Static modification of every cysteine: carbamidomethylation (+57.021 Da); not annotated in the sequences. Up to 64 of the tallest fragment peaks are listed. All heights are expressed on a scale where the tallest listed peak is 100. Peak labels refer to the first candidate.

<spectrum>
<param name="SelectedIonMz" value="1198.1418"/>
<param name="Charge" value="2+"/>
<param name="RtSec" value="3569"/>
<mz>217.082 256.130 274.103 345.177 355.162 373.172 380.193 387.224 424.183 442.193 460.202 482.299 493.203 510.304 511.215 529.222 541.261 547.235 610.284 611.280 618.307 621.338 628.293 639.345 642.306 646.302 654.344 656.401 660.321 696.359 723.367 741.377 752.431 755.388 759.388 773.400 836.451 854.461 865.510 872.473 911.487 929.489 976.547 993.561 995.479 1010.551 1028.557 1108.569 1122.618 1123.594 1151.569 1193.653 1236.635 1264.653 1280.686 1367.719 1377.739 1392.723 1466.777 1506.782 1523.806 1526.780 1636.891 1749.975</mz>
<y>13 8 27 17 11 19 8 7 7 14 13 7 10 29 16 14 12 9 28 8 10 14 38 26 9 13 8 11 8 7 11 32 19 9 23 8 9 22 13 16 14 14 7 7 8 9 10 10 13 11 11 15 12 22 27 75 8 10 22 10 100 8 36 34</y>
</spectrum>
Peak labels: 510.304 y5, 639.345 y6, 752.431 y7, 865.510 y8, 1122.618 y10, 1193.653 y11, 1280.686 y12, 1367.719 y13, 1466.777 y14, 1523.806 y15, 1636.891 y16, 1749.975 y17, 217.082 b2, 274.103 b3, 373.172 b4, 460.202 b5, 547.235 b6, 646.302 b7, 759.388 b8, 872.473 b9, 929.489 b10, 1028.557 b11, 621.338 y6-H2O, 976.547 y9-NH3, 1506.782 y15-NH3, 355.162 b4-H2O, 442.193 b5-H2O, 529.222 b6-H2O, 628.293 b7-H2O, 741.377 b8-H2O, 854.461 b9-H2O, 911.487 b10-H2O, 1010.551 b11-H2O, 1123.594 b23-H2O(2+), 345.177 a4, 618.307 a7, 380.193 internal IEH, 387.224 internal SSVL
Leading candidate: SEGVSSVLLGVSSAEQLIEHLGAL
Reliability: very strong
Mods: none
Calculated monoisotopic mass: 2394.2642 Da
Explained intensity: 75%
Cleavages seen: 17 of 23
Protein: Voltage-gated potassium channel subunit beta-3 (KCNAB3, O43448)
Protein positions: 355-378

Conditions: This sample is of Homo sapiens origin. The data were collected using HCD fragmentation.